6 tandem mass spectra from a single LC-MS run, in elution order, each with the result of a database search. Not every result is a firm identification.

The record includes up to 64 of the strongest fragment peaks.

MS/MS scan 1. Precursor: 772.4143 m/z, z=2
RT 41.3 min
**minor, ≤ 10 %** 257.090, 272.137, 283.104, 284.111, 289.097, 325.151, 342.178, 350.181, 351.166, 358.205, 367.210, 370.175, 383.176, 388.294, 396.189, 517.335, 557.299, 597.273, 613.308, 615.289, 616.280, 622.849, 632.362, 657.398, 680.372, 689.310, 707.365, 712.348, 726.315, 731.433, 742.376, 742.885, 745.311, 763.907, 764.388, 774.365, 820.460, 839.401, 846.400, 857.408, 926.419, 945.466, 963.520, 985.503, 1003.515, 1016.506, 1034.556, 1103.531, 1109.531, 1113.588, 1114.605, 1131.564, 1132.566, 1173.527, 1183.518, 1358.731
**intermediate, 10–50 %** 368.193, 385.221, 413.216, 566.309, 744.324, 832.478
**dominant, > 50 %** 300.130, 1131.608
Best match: no peptide assigned

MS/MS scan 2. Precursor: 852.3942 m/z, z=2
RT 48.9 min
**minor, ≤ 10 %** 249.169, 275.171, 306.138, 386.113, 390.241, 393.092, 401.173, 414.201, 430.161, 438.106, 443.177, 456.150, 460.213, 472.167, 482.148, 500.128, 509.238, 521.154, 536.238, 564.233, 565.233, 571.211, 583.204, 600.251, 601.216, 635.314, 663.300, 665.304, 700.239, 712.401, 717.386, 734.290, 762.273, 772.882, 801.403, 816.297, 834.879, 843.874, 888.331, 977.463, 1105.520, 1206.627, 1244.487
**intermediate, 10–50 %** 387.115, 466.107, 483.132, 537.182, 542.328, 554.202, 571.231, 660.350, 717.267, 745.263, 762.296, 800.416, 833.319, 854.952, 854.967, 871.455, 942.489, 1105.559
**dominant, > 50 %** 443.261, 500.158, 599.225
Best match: C(+57.02)N(-17.03)QNVYAAEEVPAAGK
Confidence: unlikely
Next best: C(+57.02)NQ(-17.03)NVYAAEEVPAAGK (unlikely); C(+57.02)NQN(-17.03)VYAAEEVPAAGK (unlikely)
Annotated peaks under the best match:
  275.171 y3+
  443.261 y5+
  542.328 y6+
  800.416 y8+
  871.455 y9+
  942.489 y10+
  1105.559 y11+
  386.113 b3+
  500.158 b4+
  599.225 b5+
  762.296 b6+
  833.319 b7+
  482.148 b4-H2O+
  483.132 b4-NH3+
  745.263 b6-NH3+
  816.297 b7-NH3+
  1244.487 b11-NH3+
  571.231 a5+
  734.290 a6+
  843.874 precursor-NH3++

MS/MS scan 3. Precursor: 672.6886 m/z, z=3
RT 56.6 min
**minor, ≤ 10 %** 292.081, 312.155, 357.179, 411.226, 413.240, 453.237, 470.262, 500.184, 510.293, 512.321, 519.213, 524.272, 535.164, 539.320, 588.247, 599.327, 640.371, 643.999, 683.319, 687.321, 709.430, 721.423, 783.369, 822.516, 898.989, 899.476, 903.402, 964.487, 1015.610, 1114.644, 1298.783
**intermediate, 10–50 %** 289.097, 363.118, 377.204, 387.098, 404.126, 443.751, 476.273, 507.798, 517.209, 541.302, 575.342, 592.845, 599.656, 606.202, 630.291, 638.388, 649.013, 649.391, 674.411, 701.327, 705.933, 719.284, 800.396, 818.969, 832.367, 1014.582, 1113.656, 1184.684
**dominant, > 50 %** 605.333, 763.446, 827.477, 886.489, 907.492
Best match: no reliable match

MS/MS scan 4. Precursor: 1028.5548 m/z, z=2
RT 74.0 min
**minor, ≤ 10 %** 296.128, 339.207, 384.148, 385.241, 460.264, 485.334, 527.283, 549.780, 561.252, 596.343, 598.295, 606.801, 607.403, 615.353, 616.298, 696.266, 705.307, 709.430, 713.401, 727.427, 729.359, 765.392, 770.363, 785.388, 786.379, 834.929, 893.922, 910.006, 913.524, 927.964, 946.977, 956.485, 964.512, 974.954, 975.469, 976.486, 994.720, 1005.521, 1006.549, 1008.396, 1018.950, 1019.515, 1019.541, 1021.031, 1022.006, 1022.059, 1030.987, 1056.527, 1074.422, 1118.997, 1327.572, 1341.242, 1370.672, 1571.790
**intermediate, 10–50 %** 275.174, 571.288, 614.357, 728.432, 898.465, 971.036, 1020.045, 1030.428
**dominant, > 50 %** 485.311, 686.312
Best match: none found

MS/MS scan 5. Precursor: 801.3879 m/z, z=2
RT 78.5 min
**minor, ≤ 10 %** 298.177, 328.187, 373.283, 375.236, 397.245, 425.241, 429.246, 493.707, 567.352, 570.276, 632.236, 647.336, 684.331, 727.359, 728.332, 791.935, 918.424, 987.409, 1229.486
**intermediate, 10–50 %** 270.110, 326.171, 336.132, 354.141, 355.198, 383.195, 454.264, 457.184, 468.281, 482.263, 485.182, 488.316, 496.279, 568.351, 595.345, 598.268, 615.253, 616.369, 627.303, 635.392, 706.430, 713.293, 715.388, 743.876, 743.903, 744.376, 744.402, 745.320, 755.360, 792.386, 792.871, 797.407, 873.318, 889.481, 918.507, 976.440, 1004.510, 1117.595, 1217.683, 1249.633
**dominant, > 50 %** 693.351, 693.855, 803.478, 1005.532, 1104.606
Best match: unknown

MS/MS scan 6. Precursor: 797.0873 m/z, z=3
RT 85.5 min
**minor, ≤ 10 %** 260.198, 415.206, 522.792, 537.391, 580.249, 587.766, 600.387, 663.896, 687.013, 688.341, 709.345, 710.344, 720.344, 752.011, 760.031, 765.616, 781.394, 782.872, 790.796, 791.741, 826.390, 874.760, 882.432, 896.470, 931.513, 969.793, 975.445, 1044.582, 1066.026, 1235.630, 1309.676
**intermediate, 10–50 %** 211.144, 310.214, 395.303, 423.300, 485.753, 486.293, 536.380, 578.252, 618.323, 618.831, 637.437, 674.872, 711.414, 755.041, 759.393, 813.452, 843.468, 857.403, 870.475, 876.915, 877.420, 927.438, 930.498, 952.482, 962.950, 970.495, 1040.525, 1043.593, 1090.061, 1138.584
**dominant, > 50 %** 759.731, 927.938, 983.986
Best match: LPVILTTSFEQGPNGPMVPELK with a sodium ion in place of a proton (+21.982 Da) (unlocalised)
Confidence: likely
Next best: LPVILTTSFEQGPNGPMVPEIK + a sodium ion in place of a proton (+21.982 Da) (site open) (unlikely)
Annotated peaks under the best match:
  260.198 y2+
  486.293 y4+
  813.452 y7+
  870.475 y8+
  1138.584 y11+
  709.345 y13++
  782.872 y14++
  826.390 y15++
  876.915 y16++
  927.438 y17++
  983.986 y18++
  1040.525 y19++
  1090.061 y20++
  759.393 y21+++
  211.144 b2+
  310.214 b3+
  423.300 b4+
  536.380 b5+
  637.437 b6+
  395.303 a4+
  877.420 y16++ iso1
  927.938 y17++ iso1

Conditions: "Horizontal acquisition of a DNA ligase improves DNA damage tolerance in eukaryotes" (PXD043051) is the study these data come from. The sample was sourced from Adineta vaga. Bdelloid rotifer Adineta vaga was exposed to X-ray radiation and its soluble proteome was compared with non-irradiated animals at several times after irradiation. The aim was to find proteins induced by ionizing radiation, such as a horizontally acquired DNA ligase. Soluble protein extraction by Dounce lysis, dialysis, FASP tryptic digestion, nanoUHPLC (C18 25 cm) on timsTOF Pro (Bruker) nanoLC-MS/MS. Recorded for this sample: material: whole animal soluble protein extract. The proteins had been digested by trypsin. Instrument | timsTOF Pro.